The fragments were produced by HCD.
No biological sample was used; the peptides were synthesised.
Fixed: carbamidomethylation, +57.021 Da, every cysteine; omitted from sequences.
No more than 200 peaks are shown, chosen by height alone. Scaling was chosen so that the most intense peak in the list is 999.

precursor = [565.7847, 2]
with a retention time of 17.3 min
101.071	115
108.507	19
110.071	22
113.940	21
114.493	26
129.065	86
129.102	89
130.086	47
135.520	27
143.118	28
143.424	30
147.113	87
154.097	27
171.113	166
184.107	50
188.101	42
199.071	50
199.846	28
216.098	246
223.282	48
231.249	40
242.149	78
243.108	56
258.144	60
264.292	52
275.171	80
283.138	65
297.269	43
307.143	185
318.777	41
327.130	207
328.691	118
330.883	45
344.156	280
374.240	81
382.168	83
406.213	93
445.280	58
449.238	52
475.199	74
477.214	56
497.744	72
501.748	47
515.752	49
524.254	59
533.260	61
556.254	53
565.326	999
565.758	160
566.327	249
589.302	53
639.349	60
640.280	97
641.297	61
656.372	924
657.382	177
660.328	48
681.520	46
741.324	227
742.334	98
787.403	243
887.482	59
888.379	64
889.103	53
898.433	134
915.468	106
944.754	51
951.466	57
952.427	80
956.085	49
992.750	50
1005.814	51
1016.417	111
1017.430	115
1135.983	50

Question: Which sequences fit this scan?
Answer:
1. TNQMPNAVQK [99%]

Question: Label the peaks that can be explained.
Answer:
147.113: y(1)
275.171: y(2)
374.240: y(3)
445.280: y(4)
656.372: y(6)
328.691: y(6)^2
787.403: y(7)
915.468: y(8)
216.098: b(2)
344.156: b(3)
475.199: b(4)
129.102: y(1)-H2O
130.086: y(1)-NH3
258.144: y(2)-NH3
639.349: y(6)-NH3
898.433: y(8)-NH3
199.071: b(2)-NH3
327.130: b(3)-NH3
188.101: a(2)
143.118: int. AV-CO
171.113: int. AV
243.108: int. NQ
283.138: int. PNA
101.071: immonium Q

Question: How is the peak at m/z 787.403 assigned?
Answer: The ion y(7) accounts for m/z 787.403: the last 7 residues (MPNAVQK), charge 1+.

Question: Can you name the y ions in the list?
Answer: y1, y2, y3, y4, y6, y7 and y8.